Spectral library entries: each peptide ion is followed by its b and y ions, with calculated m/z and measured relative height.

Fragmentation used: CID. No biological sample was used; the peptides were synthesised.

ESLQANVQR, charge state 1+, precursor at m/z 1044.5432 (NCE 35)
303.1775, 1 y2; 330.1660, 1 b3; 402.2459, 3 y3
458.2245, 2 b4; 516.2889, 3 y4; 529.2617, 1 b5
587.3260, 8 y5; 643.3046, 5 b6; 715.3846, 5 y6
742.3730, 6 b7; 828.4686, 8 y7; 870.4316, 1 b8
915.5007, 100 y8

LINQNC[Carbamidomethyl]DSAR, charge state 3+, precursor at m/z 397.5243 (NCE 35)
167.0977, 1 y3²⁺; 175.1190, 8 y1; 227.1754, 51 b2
246.1561, 21 y2; 304.6265, 27 y5²⁺; 333.1881, 18 y3
341.2183, 10 b3; 361.6479, 41 y6²⁺; 425.6772, 12 y7²⁺
448.2150, 63 y4; 469.2769, 19 b4; 482.6987, 100 y8²⁺
539.2407, 12 y9²⁺; 583.3198, 17 b5; 608.2457, 14 y5
743.3505, 1 b6

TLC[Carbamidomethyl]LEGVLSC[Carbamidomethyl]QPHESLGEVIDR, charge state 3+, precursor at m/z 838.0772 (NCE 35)
290.1459, 1 y2; 316.1741, 1 y5²⁺; 375.1697, 3 b3
401.2269, 2 y7²⁺; 403.2299, 5 y3; 488.2537, 5 b4
502.2984, 4 y4; 509.2642, 2 y9²⁺; 617.2963, 9 b5
626.3200, 24 y11²⁺; 631.3409, 2 y5; 674.3178, 5 b6
688.3624, 5 y6; 690.3493, 11 y12²⁺; 748.3552, 12 b13²⁺
770.3646, 46 y13²⁺; 773.3862, 24 b7; 801.4465, 10 y7
813.8807, 100 y14²⁺; 856.3925, 2 b15²⁺; 870.4227, 92 y15²⁺
886.4703, 15 b8; 888.4785, 5 y8; 912.9346, 6 b16²⁺
919.9569, 27 y16²⁺; 941.4453, 3 b17²⁺; 973.5023, 10 b9
1005.9666, 4 b18²⁺; 1012.9890, 59 y18²⁺; 1017.5211, 5 y9
1055.5009, 5 b19²⁺; 1069.5310, 42 y19²⁺; 1133.5330, 3 b10
1154.5801, 1 y10; 1169.5563, 3 b21²⁺; 1206.0883, 1 y21²⁺
1251.6328, 2 y11; 1261.5916, 6 b11; 1358.6443, 2 b12
1379.6914, 1 y12; 1539.7220, 1 y13; 1626.7540, 1 y14

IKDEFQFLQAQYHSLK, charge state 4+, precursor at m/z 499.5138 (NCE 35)
147.1128, 1 y1; 179.1103, 1 b3²⁺; 216.4552, 1 y5³⁺
242.1863, 2 b2; 242.6475, 2 y4²⁺; 243.6316, 1 b4²⁺
259.1414, 1 y6³⁺; 260.1969, 1 y2; 282.8205, 1 y7³⁺
324.1792, 1 y5²⁺; 347.2289, 1 y3; 357.2133, 1 b3
388.2085, 1 y6²⁺; 423.7271, 8 y7²⁺; 454.9103, 15 y11³⁺
484.2878, 1 y4; 486.2558, 2 b4; 503.9331, 1 y12³⁺
511.2713, 2 b8²⁺; 544.2984, 25 y9²⁺; 546.9473, 1 y13³⁺
550.2755, 1 b13³⁺; 575.3006, 2 b9²⁺; 579.2861, 1 b14³⁺
616.9808, 1 b15³⁺; 617.8326, 100 y10²⁺; 633.3243, 5 b5
647.3511, 2 y5; 674.8484, 2 b11²⁺; 681.8619, 10 y11²⁺
755.3961, 2 y12²⁺; 756.3801, 1 b12²⁺; 761.3828, 5 b6
775.4097, 1 y6; 819.9174, 1 y13²⁺; 824.9095, 1 b13²⁺
846.4468, 2 y7; 868.4255, 1 b14²⁺; 877.4308, 1 y14²⁺
908.4512, 3 b7; 924.9676, 1 b15²⁺; 941.4783, 1 y15²⁺
974.5054, 1 y8; 1021.5353, 1 b8; 1087.5895, 1 y9
1149.5939, 1 b9; 1234.6578, 1 y10; 1348.6896, 1 b11

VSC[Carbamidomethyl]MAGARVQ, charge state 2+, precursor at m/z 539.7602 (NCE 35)
187.1077, 3 b2; 246.1448, 11 y2; 301.1745, 1 y6²⁺
347.1384, 8 b3; 402.2459, 29 y3; 417.1915, 5 b8²⁺
446.7100, 57 y8²⁺; 466.7257, 20 b9²⁺; 473.2831, 13 y4
478.1789, 12 b4; 490.2260, 15 y9²⁺; 530.3045, 100 y5
549.2159, 12 b5; 601.3416, 44 y6; 606.2374, 5 b6
677.2745, 12 b7; 732.3821, 23 y7; 833.3757, 28 b8
892.4128, 7 y8; 932.4441, 42 b9; 979.4448, 1 y9

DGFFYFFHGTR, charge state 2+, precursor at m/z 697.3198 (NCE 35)
276.1666, 4 y2; 309.1613, 1 y5²⁺; 320.1241, 28 b3
333.1881, 24 y3; 382.6956, 3 y6²⁺; 464.2272, 9 y7²⁺
467.1925, 10 b4; 470.2470, 41 y4; 531.2294, 1 b8²⁺
537.7614, 57 y8²⁺; 610.2640, 1 b10²⁺; 611.2957, 22 y9²⁺
617.3154, 60 y5; 630.2559, 11 b5; 639.8063, 95 y10²⁺
764.3839, 100 y6; 777.3243, 6 b6; 924.3926, 6 b7
927.4471, 93 y7; 1061.4515, 21 b8; 1074.5156, 33 y8
1118.4730, 4 b9; 1219.5208, 3 b10; 1221.5840, 1 y9
1278.6055, 1 y10

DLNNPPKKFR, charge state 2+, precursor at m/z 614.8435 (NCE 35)
175.1190, 3 y1; 229.1183, 10 b2; 322.1874, 10 y2
338.2187, 4 y5²⁺; 343.1612, 7 b3; 386.7451, 20 y6²⁺
390.2060, 1 b7²⁺; 443.7665, 14 y7²⁺; 450.2823, 12 y3
454.2534, 3 b8²⁺; 457.2041, 19 b4; 500.7880, 35 y8²⁺
554.2569, 6 b5; 557.3300, 68 y9²⁺; 578.3773, 18 y4
651.3097, 2 b6; 675.4301, 21 y5; 772.4828, 100 y6
779.4046, 1 b7; 886.5258, 15 y7; 907.4996, 5 b8
1000.5687, 4 y8; 1054.5680, 7 b9; 1113.6527, 1 y9

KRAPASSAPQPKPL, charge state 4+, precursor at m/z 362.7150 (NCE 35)
132.1019, 1 y1; 143.1053, 1 b2²⁺; 175.4483, 1 b5³⁺
179.1284, 1 y3²⁺; 204.4590, 1 b6³⁺; 227.1503, 1 b4²⁺
227.6548, 4 y4²⁺; 229.1547, 1 y2; 233.4697, 1 b7³⁺
257.1487, 1 b8³⁺; 262.6688, 1 b5²⁺; 285.2033, 1 b2
289.4996, 3 b9³⁺; 306.1848, 1 b6²⁺; 332.1858, 100 b10³⁺
340.2105, 6 y6²⁺; 349.7008, 1 b7²⁺; 356.2405, 1 b3
357.2496, 1 y3; 385.2194, 50 b8²⁺; 407.2350, 1 b12³⁺
433.7458, 7 b9²⁺; 439.5860, 2 b13³⁺; 454.3024, 68 y4
462.7611, 1 y9²⁺; 497.7751, 5 b10²⁺; 498.2797, 5 y10²⁺
524.3303, 1 b5; 546.3015, 1 b11²⁺; 546.8060, 1 y11²⁺
582.3246, 1 y12²⁺; 582.3610, 1 y5; 610.3489, 1 b12²⁺
611.3624, 1 b6; 658.8753, 1 b13²⁺; 660.3751, 1 y13²⁺
679.4138, 1 y6; 750.4509, 1 y7; 769.4315, 1 b8

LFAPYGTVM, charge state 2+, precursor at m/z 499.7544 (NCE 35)
150.0583, 10 y1; 249.1267, 19 y2; 261.1598, 42 b2
332.1969, 58 b3; 350.1744, 26 y3; 407.1959, 31 y4
429.2496, 26 b4; 570.2592, 11 y5; 592.3130, 35 b5
649.3344, 12 b6; 667.3120, 91 y6; 738.3491, 26 y7
750.3821, 22 b7; 849.4505, 100 b8; 885.4175, 1 y8

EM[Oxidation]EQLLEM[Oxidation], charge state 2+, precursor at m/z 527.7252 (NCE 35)
166.0532, 13 y1; 277.0853, 36 b2; 295.0958, 50 y2
406.1279, 3 b3; 408.1799, 37 y3; 521.2640, 10 y4
534.1865, 1 b4; 647.2705, 33 b5; 649.3225, 4 y5
760.3546, 100 b6; 778.3651, 1 y6; 889.3972, 45 b7
925.4005, 1 y7